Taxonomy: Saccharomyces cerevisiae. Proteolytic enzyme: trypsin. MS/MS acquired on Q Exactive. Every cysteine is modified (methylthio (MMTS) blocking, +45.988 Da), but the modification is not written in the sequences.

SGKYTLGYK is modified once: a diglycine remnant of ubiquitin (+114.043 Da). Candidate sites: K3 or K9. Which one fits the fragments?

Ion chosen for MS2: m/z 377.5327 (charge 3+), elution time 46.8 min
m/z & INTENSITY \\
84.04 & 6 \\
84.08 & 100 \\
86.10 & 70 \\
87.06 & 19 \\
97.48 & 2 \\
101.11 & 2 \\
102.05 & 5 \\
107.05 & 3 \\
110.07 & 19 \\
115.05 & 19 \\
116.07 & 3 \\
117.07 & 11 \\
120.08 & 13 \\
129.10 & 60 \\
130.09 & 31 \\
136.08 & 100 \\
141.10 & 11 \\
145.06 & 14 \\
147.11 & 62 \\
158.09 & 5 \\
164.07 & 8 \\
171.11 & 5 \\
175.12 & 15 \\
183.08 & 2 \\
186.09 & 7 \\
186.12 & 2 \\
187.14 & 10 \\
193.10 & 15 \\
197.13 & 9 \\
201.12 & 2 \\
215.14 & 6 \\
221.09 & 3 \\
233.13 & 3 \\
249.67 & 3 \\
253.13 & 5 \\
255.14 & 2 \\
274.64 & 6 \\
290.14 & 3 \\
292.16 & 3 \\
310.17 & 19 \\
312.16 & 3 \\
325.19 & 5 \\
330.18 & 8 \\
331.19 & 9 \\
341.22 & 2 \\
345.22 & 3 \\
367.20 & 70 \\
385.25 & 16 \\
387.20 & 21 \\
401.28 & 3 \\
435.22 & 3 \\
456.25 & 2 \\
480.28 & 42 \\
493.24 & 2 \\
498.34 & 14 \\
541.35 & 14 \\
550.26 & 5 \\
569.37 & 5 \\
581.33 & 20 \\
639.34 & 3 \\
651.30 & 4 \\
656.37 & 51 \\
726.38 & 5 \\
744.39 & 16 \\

The site is K3, and the peptide is written SGK[GG]YTLGYK. There is a fit between y1 at 147.11, y3 at 367.20 and y4 at 480.28 and K3, and none between y1 at 147.11, y3 at 367.20 and y4 at 480.28 and K9.

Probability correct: 0.90
Ions assigned: {"84.08": "imm(K-NH3)", "86.10": "imm(L/I)", "101.11": "imm(K)", "117.07": "a2", "129.10": "y1-H2O", "130.09": "y1-NH3", "136.08": "imm(Y)", "145.06": "b2", "147.11": "y1", "171.11": "int LG", "187.14": "int TL-CO", "193.10": "int GY-CO", "197.13": "int TL-H2O", "215.14": "int TL", "221.09": "int GY", "292.16": "y2-H2O", "310.17": "y2", "367.20": "y3", "387.20": "b3", "435.22": "int YTLG", "480.28": "y4", "550.26": "b4", "581.33": "y5", "651.30": "b5", "726.38": "y6-H2O", "744.39": "y6"}